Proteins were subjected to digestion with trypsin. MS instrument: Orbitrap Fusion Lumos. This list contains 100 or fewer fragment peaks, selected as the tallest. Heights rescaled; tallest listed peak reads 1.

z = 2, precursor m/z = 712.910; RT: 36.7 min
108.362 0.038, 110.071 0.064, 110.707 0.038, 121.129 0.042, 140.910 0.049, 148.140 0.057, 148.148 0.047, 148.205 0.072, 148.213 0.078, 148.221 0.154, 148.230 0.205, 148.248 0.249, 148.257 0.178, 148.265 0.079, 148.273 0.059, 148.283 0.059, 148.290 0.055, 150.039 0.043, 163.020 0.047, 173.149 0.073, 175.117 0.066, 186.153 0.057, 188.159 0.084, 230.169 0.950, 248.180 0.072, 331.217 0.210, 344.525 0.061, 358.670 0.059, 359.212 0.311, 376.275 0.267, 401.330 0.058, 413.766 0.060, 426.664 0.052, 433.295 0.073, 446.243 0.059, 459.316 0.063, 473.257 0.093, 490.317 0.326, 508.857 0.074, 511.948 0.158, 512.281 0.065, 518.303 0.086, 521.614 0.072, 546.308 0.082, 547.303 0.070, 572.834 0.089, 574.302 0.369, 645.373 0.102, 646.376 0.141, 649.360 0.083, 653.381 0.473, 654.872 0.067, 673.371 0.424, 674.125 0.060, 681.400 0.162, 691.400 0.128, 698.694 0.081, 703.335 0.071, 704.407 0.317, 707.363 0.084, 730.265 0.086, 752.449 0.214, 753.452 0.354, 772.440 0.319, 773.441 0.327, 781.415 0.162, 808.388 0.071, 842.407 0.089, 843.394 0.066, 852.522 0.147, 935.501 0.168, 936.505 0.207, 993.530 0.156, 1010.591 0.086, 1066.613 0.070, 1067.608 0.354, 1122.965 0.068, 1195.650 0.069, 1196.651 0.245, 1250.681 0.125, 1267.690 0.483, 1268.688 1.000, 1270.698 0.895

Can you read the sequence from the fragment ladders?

At charge 2+, a precursor m/z of 712.910 gives a neutral mass of 1423.805 Da.

y ladder (C-terminus first), start = water + proton (19.018):
y1 376.275: +357.257 = K(+229.16)
y2 433.295: +57.020 = G
y3 490.317: +57.022 = G
y4 653.381: +163.064 = Y
y5 752.449: +99.068 = V
y(n) 1066.613: +314.164 = a gap (residues unknown)
The gap from the last y ion to the whole peptide (MH+) is 358.20, which corresponds to E with the terminal +229.16

Here is the b series, read from the N-terminus and starting from a proton (1.007):
b1 359.212: +358.205 = E with the terminal +229.16
b(n) 473.257: +114.045 = perhaps N, or G + G
b(n) 574.302: +101.045 = T
b(n) 673.371: +99.069 = V
b(n) 772.440: +99.069 = V
b(n) 935.501: +163.061 = Y
Subtract the last b ion from the whole peptide (MH+, less water): 471.30 = a gap that could be K(+229.16) + N

Together the steps give (tmt)-E[114.045 Da]TVVYGGK(tmt), with each open stretch written as its mass.

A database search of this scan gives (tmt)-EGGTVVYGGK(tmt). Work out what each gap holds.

114.045 Da is GG, whose residues add up to 114.043.
The peptide's calculated mass is 1423.808 Da.

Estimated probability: 0.99
Marked peaks:
y1: 376.275
y2: 433.295
y3: 490.317
y4: 653.381
y5: 752.449
y9: 1066.613
b1: 359.212
b3: 473.257
b4: 574.302
b5: 673.371
b6: 772.440
b7: 935.501
a1: 331.217
a4: 546.308
a5: 645.373
whole tag: 230.169